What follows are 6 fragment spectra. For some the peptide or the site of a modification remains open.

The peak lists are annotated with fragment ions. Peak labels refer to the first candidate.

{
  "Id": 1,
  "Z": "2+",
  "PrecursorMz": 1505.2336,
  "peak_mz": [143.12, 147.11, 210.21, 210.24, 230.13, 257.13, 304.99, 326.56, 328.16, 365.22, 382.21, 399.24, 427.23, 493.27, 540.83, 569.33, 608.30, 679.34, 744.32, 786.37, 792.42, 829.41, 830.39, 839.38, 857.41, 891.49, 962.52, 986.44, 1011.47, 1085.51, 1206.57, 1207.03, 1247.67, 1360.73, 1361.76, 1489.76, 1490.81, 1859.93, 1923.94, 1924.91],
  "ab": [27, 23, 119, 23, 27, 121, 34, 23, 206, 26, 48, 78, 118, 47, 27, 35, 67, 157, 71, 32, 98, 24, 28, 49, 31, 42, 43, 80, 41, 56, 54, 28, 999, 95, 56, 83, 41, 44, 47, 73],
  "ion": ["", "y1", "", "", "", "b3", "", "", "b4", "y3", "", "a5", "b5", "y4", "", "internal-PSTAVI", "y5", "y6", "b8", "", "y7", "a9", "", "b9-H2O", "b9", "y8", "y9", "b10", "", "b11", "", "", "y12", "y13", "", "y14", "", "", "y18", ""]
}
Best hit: AGQAVSDDIEVGMM(ox)VEIPSTAVIADQFAK picked at isotope +1 - 55% or AGQAVSDDIEVGM(ox)MVEIPSTAVIADQFAK picked at isotope +1 - 45%

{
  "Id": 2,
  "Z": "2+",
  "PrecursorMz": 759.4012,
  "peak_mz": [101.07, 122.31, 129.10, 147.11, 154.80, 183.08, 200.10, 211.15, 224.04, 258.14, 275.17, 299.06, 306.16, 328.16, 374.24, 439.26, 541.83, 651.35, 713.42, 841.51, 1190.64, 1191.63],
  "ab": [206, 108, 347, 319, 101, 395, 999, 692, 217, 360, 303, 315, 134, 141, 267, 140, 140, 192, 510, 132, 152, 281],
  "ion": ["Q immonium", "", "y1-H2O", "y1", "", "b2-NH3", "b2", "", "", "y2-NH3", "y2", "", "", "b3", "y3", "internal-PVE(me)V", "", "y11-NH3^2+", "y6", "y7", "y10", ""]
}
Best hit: AQQSFDKPVE(me)VQK - 85%
Molecular formula: C67H108N18O22

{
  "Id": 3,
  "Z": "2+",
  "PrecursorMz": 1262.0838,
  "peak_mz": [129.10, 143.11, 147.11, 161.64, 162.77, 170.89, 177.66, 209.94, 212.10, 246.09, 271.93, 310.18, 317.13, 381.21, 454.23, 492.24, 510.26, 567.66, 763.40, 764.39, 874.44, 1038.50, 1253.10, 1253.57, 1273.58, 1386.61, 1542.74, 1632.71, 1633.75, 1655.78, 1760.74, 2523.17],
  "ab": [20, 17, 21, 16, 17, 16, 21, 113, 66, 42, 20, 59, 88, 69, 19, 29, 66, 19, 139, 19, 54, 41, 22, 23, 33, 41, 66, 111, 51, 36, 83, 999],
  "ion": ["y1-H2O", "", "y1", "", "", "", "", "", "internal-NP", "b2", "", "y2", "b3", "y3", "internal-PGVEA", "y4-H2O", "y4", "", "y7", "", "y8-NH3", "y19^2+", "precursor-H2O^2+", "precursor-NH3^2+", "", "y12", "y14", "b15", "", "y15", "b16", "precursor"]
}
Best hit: AC(pam)AMSGYLLGVNPFDQPGVEAYK + a sodium ion in place of a proton (+21.982 Da) (site open) - 40%

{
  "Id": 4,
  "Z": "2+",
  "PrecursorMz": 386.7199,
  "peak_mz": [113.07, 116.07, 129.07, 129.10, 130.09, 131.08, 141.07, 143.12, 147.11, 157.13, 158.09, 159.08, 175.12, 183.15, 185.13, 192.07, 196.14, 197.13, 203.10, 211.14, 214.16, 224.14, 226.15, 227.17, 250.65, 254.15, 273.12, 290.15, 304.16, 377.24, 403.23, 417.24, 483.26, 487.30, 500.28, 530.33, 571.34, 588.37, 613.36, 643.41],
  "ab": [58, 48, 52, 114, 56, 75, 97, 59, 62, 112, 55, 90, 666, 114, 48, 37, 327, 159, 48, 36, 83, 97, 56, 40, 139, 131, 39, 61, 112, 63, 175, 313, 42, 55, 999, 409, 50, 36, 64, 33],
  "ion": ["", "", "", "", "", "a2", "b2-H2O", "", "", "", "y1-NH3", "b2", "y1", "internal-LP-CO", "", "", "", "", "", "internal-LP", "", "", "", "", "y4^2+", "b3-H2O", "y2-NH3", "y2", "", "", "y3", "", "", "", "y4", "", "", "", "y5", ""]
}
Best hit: GTLPIDR picked at isotope +1 - 80% or GTLPLDR picked at isotope +1 - 10%

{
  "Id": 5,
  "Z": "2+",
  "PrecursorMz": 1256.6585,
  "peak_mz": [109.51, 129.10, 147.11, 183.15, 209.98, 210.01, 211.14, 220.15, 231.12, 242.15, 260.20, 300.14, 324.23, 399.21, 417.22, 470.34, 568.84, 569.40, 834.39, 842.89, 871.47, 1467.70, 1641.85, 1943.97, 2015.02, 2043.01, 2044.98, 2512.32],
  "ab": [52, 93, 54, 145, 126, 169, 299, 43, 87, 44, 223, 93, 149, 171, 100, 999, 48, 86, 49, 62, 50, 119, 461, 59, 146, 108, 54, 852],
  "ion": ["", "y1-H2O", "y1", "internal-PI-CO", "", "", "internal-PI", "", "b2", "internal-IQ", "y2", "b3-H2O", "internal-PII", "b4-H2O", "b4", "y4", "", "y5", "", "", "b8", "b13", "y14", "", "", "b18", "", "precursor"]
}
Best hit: MVSVIQNVPTNFDTDLFVPIIK plus a sodium ion in place of a proton (+21.982 Da), site not determined - 40%

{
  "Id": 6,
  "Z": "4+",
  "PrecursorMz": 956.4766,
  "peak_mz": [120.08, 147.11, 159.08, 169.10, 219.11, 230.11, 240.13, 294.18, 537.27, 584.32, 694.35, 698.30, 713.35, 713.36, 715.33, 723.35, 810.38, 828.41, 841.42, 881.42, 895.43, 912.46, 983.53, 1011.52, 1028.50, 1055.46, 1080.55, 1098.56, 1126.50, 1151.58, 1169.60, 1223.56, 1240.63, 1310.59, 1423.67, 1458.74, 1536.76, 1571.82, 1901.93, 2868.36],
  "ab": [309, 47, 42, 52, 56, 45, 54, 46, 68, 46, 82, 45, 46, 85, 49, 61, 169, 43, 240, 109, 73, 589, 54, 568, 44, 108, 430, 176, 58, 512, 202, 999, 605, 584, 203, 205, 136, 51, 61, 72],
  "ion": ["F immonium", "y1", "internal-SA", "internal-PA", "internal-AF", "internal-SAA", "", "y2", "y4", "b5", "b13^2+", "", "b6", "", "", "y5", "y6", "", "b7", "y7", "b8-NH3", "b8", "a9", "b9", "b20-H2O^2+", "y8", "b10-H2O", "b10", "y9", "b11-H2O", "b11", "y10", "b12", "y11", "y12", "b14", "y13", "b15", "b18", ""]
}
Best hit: RVDNVEQAVSAAFALSNEGDVILLSPAC[+71.0371]ASWDQFK picked at isotope +1 - 90%

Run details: organism=Bacillus subtilis subsp. subtilis str. 168. The proteins had been digested by trypsin. Recorded on Q Exactive.